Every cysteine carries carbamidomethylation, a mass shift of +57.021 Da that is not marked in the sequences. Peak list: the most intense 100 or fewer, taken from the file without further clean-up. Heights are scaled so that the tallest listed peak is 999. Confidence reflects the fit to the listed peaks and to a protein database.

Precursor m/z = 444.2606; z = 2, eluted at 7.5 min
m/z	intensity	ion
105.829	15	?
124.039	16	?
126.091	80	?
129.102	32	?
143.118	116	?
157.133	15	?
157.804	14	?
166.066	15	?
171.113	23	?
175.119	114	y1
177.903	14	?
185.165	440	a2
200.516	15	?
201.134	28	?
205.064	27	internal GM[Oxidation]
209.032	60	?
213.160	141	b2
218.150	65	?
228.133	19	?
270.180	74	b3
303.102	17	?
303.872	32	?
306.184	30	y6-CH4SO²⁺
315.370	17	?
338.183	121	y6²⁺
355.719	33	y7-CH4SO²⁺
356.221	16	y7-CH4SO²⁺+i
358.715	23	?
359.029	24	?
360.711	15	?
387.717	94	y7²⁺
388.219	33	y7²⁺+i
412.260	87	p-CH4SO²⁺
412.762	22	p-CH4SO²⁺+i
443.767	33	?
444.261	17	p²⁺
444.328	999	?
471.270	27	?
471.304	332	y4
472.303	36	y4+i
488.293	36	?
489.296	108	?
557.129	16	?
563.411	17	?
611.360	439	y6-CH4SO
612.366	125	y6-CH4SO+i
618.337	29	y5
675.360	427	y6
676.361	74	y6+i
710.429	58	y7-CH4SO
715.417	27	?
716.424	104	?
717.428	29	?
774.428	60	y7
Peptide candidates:
1) LVGM[Oxidation]PAKR (50%)
2) other (50%)
Measured neutral mass: 886.507 Da

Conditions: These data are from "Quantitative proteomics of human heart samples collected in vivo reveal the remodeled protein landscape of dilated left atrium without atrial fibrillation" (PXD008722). The sample was prepared from Homo sapiens. enzyme=trypsin. Mass spectrometer Q Exactive, fragmentation HCD.